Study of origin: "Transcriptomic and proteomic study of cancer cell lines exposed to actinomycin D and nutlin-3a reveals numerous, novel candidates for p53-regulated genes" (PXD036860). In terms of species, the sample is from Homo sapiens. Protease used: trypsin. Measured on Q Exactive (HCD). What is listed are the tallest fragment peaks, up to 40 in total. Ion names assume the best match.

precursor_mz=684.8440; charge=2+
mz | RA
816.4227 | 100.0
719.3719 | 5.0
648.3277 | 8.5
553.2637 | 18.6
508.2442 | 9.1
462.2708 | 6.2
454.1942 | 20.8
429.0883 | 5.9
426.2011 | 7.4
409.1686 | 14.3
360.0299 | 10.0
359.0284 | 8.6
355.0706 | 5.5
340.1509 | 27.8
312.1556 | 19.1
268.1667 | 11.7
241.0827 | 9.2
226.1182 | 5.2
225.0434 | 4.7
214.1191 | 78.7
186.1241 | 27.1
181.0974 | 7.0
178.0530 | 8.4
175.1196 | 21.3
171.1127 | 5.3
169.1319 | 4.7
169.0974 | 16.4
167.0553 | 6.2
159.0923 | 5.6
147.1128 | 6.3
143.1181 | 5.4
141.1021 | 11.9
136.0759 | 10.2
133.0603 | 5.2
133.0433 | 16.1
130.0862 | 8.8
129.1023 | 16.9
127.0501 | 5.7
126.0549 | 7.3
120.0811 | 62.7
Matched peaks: y1 (175.12) | y4 (462.27) | y6 (648.33) | y7 (719.37) | y8 (816.42) | b2 (241.08) | b3 (340.15) | b4 (454.19) | b5 (553.26) | a3 (312.16) | a4 (426.20) | internal PAG (226.12) | internal VPA (268.17)
Sequence: (-17.03)-QEVNVPAGETSVR
Estimated confidence: very high, 99%
Modifications: cyclisation to pyroglutamate on the N-terminus | Chemical formula: C57H93N17O22 | Error: +3.9 ppm | Matched intensity: 41% | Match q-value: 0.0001 | From protein: Collagen alpha-1(VII) chain (COL7A1, Q02388) | Protein's organism: Homo sapiens